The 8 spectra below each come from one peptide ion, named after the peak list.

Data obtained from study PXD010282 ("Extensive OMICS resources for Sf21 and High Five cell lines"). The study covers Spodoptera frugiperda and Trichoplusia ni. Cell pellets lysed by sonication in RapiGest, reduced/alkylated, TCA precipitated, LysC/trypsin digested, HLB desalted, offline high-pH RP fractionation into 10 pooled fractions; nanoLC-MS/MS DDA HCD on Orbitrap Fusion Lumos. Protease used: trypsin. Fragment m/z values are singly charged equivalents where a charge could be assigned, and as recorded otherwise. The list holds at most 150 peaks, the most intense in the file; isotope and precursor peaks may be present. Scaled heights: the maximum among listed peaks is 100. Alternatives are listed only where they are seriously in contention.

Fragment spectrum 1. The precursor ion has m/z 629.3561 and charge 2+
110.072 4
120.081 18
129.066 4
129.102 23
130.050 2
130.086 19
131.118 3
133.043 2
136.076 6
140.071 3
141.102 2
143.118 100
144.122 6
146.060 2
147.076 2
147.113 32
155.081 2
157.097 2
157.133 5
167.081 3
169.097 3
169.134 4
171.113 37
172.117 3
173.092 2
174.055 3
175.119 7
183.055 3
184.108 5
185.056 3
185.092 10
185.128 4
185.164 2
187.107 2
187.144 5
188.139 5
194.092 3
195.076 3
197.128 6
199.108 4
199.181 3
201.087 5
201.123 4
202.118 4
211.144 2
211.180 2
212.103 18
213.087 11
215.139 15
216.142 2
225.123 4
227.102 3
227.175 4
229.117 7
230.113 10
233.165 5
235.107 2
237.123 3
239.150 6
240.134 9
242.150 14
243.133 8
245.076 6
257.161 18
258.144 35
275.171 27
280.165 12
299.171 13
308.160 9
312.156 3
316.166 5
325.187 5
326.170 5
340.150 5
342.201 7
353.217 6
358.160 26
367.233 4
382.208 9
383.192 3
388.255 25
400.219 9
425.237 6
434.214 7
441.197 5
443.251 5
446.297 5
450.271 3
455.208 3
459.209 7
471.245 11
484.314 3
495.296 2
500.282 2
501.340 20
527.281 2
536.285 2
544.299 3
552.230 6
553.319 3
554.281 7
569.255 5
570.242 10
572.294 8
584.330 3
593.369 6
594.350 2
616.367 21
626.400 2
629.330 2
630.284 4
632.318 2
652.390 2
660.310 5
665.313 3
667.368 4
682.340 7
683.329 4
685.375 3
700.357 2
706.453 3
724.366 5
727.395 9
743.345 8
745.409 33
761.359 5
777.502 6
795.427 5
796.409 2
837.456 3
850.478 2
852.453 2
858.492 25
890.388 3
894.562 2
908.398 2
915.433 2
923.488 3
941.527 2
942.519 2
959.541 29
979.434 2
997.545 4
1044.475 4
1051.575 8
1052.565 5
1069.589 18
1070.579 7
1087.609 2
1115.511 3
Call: GLQTLEDLLQK (confidence 99%)
Marked peaks: 129.102 = y1-H2O | 130.086 = y1-NH3 | 143.118 = a2 | 144.122 = a2 isotope | 147.113 = y1 | 171.113 = b2 | 172.117 = b2 isotope | 187.144 = int(TL-CO) | 197.128 = int(TL-H2O) | 199.181 = int(LL-CO) | 201.123 = int(DL-CO) | 202.118 = int(QT-CO) | 212.103 = int(QT-H2O) | 215.139 = int(TL) | 216.142 = int(TL) isotope | 225.123 = int(LE-H2O) | 227.175 = int(LL) | 229.117 = int(DL) | 230.113 = int(QT) | 242.150 = int(LQ) | 243.133 = int(LE) | 245.076 = int(ED) | 257.161 = y2-H2O | 258.144 = y2-NH3 | 275.171 = y2 | 299.171 = b3 | 340.150 = int(LED-H2O) | 342.201 = int(DLL) | 358.160 = int(LED) | 382.208 = b4-H2O | 383.192 = b4-NH3 | 388.255 = y3 | 400.219 = b4 | 459.209 = int(TLED) | 471.245 = int(LEDL) | 484.314 = y4-NH3 | 495.296 = b5-H2O | 501.340 = y4 | 544.299 = y9(2+) | 616.367 = y5 | 727.395 = y6-H2O | 745.409 = y6 | 852.453 = b8-H2O | 858.492 = y7 | 941.527 = y8-H2O | 942.519 = y8-NH3 | 959.541 = y8 | 1069.589 = y9-H2O | 1070.579 = y9-NH3

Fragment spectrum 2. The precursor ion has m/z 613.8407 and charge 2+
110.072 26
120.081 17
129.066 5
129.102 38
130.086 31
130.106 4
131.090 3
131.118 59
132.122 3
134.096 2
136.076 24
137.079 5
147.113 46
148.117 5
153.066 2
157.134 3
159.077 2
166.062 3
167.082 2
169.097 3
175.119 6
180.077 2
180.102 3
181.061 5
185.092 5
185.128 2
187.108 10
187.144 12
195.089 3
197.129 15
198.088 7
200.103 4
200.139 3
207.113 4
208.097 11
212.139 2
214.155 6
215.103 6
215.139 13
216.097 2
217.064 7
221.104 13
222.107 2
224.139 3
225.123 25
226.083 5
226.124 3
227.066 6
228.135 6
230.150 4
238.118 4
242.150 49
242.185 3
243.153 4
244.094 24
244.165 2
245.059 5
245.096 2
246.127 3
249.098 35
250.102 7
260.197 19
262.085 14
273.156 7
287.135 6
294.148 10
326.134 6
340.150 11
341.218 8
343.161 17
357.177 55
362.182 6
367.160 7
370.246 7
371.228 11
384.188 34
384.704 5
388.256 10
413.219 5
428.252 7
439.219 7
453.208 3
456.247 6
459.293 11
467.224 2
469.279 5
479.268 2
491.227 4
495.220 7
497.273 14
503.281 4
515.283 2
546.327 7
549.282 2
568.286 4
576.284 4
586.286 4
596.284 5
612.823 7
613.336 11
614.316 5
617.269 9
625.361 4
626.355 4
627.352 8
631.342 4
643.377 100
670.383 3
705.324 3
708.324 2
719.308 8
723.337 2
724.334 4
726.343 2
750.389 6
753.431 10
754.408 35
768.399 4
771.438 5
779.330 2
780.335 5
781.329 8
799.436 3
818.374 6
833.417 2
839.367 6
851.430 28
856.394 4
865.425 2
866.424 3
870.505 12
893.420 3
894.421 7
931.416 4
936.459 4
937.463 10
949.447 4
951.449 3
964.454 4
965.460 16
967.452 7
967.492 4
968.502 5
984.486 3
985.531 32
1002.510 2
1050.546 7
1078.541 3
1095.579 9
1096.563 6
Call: LQDVQPSAQLK (confidence 99%)
Marked peaks: 129.102 = y1-H2O | 130.086 = y1-NH3 | 130.106 = y1-H2O isotope | 131.090 = y1-NH3 isotope | 147.113 = y1 | 148.117 = y1 isotope | 159.077 = int(SA) | 167.082 = int(PS-H2O) | 185.092 = int(PS) | 187.108 = int(DV-CO) | 200.103 = int(AQ) | 200.139 = int(VQ-CO) | 214.155 = a2 | 215.103 = int(DV) | 216.097 = int(QD-CO) | 224.139 = b2-H2O | 225.123 = b2-NH3 | 226.124 = b2-NH3 isotope | 228.135 = int(VQ) | 242.150 = b2 | 242.185 = y2-H2O | 243.153 = b2 isotope | 244.094 = int(QD) | 245.096 = int(QD) isotope | 260.197 = y2 | 287.135 = int(SAQ) | 340.150 = b3-NH3 | 343.161 = int(QDV) | 357.177 = b3 | 370.246 = y3-H2O | 371.228 = y3-NH3 | 384.188 = int(QPSA) | 388.256 = y3 | 428.252 = a4 | 439.219 = b4-NH3 | 456.247 = b4 | 459.293 = y4 | 497.273 = int(PSAQL) | 546.327 = y5 | 626.355 = y6-NH3 | 643.377 = y6 | 753.431 = y7-H2O | 754.408 = y7-NH3 | 771.438 = y7 | 870.505 = y8 | 967.492 = b9 | 968.502 = y9-NH3 | 985.531 = y9 | 1095.579 = y10-H2O | 1096.563 = y10-NH3

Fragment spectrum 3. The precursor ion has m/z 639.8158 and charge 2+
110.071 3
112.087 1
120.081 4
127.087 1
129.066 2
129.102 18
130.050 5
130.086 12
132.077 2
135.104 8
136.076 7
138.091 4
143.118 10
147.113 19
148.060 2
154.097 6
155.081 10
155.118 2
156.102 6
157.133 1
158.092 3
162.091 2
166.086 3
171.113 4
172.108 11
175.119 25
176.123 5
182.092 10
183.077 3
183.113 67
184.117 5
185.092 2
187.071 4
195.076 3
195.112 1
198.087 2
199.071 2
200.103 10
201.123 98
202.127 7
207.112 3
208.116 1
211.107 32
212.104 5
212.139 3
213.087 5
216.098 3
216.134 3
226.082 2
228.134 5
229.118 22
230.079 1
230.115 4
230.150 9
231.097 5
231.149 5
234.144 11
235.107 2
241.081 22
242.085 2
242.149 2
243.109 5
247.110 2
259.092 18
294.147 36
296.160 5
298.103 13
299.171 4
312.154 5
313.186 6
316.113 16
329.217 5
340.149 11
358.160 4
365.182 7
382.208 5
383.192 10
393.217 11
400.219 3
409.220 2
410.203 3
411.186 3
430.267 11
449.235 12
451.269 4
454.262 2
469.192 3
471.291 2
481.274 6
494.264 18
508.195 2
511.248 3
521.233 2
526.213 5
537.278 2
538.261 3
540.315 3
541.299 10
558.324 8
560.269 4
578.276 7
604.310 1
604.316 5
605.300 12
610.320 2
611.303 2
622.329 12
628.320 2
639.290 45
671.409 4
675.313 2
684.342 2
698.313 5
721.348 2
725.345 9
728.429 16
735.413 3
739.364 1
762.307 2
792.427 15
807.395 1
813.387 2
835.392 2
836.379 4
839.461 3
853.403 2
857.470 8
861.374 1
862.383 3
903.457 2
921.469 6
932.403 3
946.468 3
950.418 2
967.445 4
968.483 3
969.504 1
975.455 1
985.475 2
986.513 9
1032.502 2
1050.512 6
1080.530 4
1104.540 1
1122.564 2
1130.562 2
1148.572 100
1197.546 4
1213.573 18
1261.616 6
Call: EVEEGIQTVM[Oxidation]K (confidence 99%)
Marked peaks: 129.102 = y1-H2O | 130.086 = y1-NH3 | 147.113 = y1 | 201.123 = a2 | 202.127 = a2 isotope | 211.107 = b2-H2O | 229.118 = b2 | 230.150 = y2-CH4SO | 294.147 = y2 | 298.103 = int(EEG-H2O) | 299.171 = int(GIQ) | 316.113 = int(EEG) | 329.217 = y3-CH4SO | 340.149 = b3-H2O | 358.160 = b3 | 393.217 = y3 | 400.219 = int(GIQT) | 430.267 = y4-CH4SO | 469.192 = b4-H2O | 494.264 = y4 | 526.213 = b5-H2O | 558.324 = y5-CH4SO | 604.316 = y5-H2O | 605.300 = y5-NH3 | 671.409 = y6-CH4SO | 728.429 = y7-CH4SO | 735.413 = y6 | 792.427 = y7 | 857.470 = y8-CH4SO | 903.457 = y8-H2O | 921.469 = y8 | 985.475 = b9 | 986.513 = y9-CH4SO | 1032.502 = y9-H2O | 1050.512 = y9

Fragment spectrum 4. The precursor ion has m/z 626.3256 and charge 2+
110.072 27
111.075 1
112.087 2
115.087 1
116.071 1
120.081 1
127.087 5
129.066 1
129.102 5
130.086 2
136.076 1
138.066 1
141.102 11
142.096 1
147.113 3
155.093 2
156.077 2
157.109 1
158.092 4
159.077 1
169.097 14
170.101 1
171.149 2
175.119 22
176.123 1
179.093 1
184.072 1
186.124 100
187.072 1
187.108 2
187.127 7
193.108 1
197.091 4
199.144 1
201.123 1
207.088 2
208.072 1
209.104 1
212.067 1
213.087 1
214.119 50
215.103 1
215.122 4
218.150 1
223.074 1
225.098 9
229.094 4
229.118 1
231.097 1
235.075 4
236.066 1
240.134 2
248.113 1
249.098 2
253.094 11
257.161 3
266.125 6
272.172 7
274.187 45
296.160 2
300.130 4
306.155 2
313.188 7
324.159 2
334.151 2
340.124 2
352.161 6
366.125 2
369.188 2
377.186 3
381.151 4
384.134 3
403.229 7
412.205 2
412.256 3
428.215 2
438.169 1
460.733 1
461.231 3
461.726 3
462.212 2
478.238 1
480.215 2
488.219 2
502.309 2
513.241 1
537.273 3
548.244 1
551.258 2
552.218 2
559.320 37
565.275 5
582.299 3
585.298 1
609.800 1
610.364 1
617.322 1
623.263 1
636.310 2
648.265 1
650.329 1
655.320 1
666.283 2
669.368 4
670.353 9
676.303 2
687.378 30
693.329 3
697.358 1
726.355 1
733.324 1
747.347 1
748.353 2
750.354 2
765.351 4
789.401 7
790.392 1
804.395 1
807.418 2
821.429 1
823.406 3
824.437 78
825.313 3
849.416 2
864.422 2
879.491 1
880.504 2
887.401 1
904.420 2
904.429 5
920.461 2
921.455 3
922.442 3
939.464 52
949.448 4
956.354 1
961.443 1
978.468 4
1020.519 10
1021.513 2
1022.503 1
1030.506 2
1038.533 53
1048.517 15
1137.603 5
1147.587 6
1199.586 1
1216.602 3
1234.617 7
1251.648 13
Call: NVVDHQGVEVR (confidence 99%)
Marked peaks: 110.072 = imm. H | 111.075 = imm. H isotope | 112.087 = imm. R-NH3 | 157.109 = y1-H2O | 158.092 = y1-NH3 | 171.149 = int(VV-CO) | 175.119 = y1 | 176.123 = y1 isotope | 186.124 = a2 | 187.108 = int(VD-CO) | 187.127 = a2 isotope | 197.091 = b2-NH3 | 199.144 = int(VV) | 201.123 = int(VE-CO) | 214.119 = b2 | 215.103 = int(VD) | 215.122 = b2 isotope | 225.098 = int(DH-CO) | 229.118 = int(VE) | 253.094 = int(DH) | 257.161 = y2-NH3 | 266.125 = int(HQ) | 274.187 = y2 | 296.160 = b3-NH3 | 313.188 = b3 | 352.161 = int(VDH) | 381.151 = int(DHQ) | 403.229 = y3 | 428.215 = b4 | 461.231 = y8-H2O(2+) | 461.726 = y8-NH3(2+) | 548.244 = b5-NH3 | 559.320 = y5 | 565.275 = b5 | 617.322 = parent-H2O(2+) | 669.368 = y6-H2O | 670.353 = y6-NH3 | 676.303 = b6-NH3 | 687.378 = y6 | 693.329 = b6 | 733.324 = b7-NH3 | 750.354 = b7 | 807.418 = y7-NH3 | 821.429 = a8 | 824.437 = y7 | 849.416 = b8 | 921.455 = y8-H2O | 922.442 = y8-NH3 | 939.464 = y8 | 961.443 = b9-NH3 | 978.468 = b9 | 1020.519 = y9-H2O | 1038.533 = y9 | 1137.603 = y10 | 1251.648 = parent

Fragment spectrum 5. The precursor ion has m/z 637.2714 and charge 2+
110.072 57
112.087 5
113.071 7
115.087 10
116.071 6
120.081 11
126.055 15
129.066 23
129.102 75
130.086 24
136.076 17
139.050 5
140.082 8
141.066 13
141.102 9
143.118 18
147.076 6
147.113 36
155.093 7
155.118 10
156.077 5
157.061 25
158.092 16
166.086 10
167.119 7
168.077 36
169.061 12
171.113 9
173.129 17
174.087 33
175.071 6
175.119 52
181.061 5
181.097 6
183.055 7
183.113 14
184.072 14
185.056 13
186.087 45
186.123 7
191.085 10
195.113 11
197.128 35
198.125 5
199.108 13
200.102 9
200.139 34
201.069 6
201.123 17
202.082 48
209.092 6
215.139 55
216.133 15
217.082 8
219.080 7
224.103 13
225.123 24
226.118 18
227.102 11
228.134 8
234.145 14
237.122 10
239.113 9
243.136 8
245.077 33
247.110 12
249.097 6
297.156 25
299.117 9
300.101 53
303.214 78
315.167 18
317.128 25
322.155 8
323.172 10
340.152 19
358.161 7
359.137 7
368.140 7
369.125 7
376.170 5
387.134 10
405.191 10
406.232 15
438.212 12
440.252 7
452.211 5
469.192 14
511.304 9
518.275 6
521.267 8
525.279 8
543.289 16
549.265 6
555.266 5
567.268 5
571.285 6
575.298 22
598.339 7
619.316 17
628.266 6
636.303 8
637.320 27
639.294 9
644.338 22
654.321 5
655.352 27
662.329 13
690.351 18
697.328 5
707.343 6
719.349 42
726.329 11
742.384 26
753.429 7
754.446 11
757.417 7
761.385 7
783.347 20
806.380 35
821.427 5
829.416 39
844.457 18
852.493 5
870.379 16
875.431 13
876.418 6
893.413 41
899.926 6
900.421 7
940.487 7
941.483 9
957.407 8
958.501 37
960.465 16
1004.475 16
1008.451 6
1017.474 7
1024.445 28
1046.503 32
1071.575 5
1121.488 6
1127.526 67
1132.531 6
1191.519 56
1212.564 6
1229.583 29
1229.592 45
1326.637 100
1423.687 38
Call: QGMSSGSGLM[Oxidation]M[Oxidation]R (confidence 99%)
Marked peaks: 112.087 = imm. R-NH3 | 158.092 = a2 | 168.077 = b2-H2O | 169.061 = b2-NH3 | 175.119 = y1 | 186.087 = b2 | 299.117 = b3-H2O | 300.101 = b3-NH3 | 317.128 = b3 | 322.155 = y2 | 387.134 = b4-NH3 | 405.191 = y3-CH4SO | 469.192 = y3 | 518.275 = y4-CH4SO | 575.298 = y5-CH4SO | 628.266 = parent-H2O(2+) | 639.294 = y5 | 662.329 = y6-CH4SO | 719.349 = y7-CH4SO | 726.329 = y6 | 783.347 = y7 | 806.380 = y8-CH4SO | 870.379 = y8 | 893.413 = y9-CH4SO | 957.407 = y9

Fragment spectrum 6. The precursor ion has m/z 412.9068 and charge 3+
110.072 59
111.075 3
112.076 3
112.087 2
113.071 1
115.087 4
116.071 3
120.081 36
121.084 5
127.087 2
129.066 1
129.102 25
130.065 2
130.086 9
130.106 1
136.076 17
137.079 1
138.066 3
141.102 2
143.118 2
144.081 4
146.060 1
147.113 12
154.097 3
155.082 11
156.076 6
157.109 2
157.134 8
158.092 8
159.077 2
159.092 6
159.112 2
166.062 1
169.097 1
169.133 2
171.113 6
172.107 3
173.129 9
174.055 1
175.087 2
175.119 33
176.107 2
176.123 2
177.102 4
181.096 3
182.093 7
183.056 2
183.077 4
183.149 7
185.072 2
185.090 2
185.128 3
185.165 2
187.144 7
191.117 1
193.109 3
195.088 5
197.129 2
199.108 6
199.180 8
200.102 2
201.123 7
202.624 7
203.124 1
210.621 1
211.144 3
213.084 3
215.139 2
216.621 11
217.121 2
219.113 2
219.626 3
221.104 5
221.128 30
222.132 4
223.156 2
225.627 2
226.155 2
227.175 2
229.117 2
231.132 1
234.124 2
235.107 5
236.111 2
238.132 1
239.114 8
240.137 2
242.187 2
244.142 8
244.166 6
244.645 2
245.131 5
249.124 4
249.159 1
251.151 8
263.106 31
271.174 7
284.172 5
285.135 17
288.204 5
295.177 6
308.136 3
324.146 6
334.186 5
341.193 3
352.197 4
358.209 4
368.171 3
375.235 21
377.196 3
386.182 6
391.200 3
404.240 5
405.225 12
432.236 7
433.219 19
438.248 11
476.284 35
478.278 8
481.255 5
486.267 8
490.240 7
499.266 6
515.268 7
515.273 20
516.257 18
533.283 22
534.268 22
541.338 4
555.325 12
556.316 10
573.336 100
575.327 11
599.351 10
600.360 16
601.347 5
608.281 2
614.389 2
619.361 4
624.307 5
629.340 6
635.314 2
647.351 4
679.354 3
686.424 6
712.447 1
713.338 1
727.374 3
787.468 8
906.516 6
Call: QALHTLPTSLR (confidence 99%)
Marked peaks: 110.072 = imm. H | 111.075 = imm. H isotope | 112.087 = imm. R-NH3 | 157.109 = y1-H2O | 157.134 = int(AL-CO) | 158.092 = y1-NH3 | 171.113 = int(PT-CO) | 172.107 = a2 | 173.129 = int(SL-CO) | 175.119 = y1 | 176.123 = y1 isotope | 181.096 = int(PT-H2O) | 182.093 = b2-H2O | 183.077 = b2-NH3 | 183.149 = int(LP-CO) | 185.128 = int(AL) | 187.144 = int(TL-CO) | 197.129 = int(TL-H2O) | 199.108 = int(PT) | 200.102 = b2 | 201.123 = int(SL) | 211.144 = int(LP) | 215.139 = int(TL) | 216.621 = b4-H2O(2+) | 217.121 = b4-H2O(2+) isotope | 221.104 = int(HT-H2O) | 223.156 = int(LH-CO) | 225.627 = b4(2+) | 239.114 = int(HT) | 251.151 = int(LH) | 271.174 = y2-NH3 | 288.204 = y2 | 295.177 = b3-H2O | 334.186 = int(LHT-H2O) | 352.197 = int(LHT) | 358.209 = y3-NH3 | 375.235 = y3 | 432.236 = b4-H2O | 433.219 = b4-NH3 | 476.284 = y4 | 533.283 = b5-H2O | 534.268 = b5-NH3 | 555.325 = y5-H2O | 573.336 = y5 | 647.351 = b6-NH3 | 686.424 = y6 | 787.468 = y7 | 906.516 = y8-H2O

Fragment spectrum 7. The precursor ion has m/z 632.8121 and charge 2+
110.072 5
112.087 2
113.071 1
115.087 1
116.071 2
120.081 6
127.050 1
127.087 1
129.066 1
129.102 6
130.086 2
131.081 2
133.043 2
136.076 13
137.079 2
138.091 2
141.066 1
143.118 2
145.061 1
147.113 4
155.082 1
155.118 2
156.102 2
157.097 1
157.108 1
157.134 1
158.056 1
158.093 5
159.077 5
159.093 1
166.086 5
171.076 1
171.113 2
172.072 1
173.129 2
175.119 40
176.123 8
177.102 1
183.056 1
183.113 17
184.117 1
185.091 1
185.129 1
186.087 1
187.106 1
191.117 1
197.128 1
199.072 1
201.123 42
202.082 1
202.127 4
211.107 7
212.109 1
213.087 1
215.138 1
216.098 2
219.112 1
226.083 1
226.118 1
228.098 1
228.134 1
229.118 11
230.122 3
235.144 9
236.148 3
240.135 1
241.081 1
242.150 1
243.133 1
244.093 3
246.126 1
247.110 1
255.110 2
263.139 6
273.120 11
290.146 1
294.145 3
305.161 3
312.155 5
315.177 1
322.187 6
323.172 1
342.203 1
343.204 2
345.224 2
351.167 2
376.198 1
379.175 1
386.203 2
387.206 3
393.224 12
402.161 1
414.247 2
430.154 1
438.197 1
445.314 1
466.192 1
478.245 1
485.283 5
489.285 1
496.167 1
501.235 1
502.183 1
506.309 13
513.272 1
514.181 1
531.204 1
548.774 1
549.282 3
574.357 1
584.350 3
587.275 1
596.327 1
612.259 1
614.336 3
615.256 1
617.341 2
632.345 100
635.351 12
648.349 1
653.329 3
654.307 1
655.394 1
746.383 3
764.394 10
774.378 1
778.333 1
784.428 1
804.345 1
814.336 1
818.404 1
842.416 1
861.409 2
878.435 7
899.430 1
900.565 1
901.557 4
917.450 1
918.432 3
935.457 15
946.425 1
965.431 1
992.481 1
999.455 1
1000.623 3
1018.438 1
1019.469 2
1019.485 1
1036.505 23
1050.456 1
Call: EVTGNEELAFR (confidence 99%)
Marked peaks: 112.087 = imm. R-NH3 | 120.081 = imm. F | 131.081 = int(TG-CO) | 141.066 = int(TG-H2O) | 157.108 = y1-H2O | 157.134 = int(LA-CO) | 158.093 = y1-NH3 | 159.077 = int(TG) | 172.072 = int(GN) | 175.119 = y1 | 176.123 = y1 isotope | 185.129 = int(LA) | 191.117 = int(AF-CO) | 201.123 = a2 | 202.127 = a2 isotope | 211.107 = b2-H2O | 212.109 = b2-H2O isotope | 215.138 = int(EL-CO) | 216.098 = int(NE-CO) | 219.112 = int(AF) | 226.083 = int(NE-H2O) | 229.118 = b2 | 230.122 = b2 isotope | 243.133 = int(EL) | 244.093 = int(NE) | 255.110 = int(TGN-H2O) | 273.120 = int(TGN) | 305.161 = y2-NH3 | 312.155 = b3-H2O | 322.187 = y2 | 376.198 = y3-NH3 | 393.224 = y3 | 402.161 = int(TGNE) | 430.154 = int(GNEE) | 489.285 = y4-NH3 | 501.235 = b5 | 506.309 = y4 | 612.259 = b6-H2O | 617.341 = y5-H2O | 635.351 = y5 | 746.383 = y6-H2O | 764.394 = y6 | 861.409 = y7-NH3 | 878.435 = y7 | 917.450 = y8-H2O | 918.432 = y8-NH3 | 935.457 = y8 | 1019.469 = y9-NH3 | 1036.505 = y9

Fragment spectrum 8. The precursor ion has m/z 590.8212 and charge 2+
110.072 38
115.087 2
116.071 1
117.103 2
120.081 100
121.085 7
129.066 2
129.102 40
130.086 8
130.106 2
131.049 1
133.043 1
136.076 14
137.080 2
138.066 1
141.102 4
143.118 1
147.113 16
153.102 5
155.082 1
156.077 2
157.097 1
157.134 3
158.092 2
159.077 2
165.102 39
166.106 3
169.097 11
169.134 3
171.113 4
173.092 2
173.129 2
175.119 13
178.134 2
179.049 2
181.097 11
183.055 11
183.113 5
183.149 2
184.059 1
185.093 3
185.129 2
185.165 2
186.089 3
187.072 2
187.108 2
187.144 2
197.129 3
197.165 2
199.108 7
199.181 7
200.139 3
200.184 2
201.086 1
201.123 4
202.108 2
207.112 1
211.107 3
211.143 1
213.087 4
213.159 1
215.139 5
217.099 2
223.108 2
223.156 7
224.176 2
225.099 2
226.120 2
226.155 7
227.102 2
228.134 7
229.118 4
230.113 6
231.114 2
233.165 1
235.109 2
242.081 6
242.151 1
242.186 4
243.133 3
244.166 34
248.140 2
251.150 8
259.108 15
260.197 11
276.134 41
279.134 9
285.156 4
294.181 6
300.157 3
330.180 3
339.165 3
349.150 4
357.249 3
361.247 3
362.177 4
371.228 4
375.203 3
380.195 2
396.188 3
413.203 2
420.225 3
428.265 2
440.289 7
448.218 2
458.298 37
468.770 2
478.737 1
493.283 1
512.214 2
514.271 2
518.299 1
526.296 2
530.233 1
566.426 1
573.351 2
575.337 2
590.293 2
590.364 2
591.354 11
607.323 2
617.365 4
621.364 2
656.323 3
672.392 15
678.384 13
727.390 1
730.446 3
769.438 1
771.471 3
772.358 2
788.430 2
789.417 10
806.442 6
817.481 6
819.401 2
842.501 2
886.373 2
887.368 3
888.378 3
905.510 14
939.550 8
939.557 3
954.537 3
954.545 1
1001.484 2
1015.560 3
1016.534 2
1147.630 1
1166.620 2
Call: FQVQGYPTIK (confidence 99%)
Marked peaks: 120.081 = imm. F | 121.085 = imm. F isotope | 129.102 = y1-H2O | 130.086 = y1-NH3 | 130.106 = y1-H2O isotope | 136.076 = imm. Y | 137.080 = imm. Y isotope | 147.113 = y1 | 242.186 = y2-H2O | 248.140 = a2 | 259.108 = b2-NH3 | 260.197 = y2 | 276.134 = b2 | 285.156 = int(VQG) | 349.150 = int(QGY) | 361.247 = y3 | 375.203 = b3 | 440.289 = y4-H2O | 448.218 = int(VQGY) | 458.298 = y4 | 621.364 = y5 | 678.384 = y6 | 788.430 = y7-H2O | 789.417 = y7-NH3 | 806.442 = y7 | 905.510 = y8 | 1015.560 = y9-H2O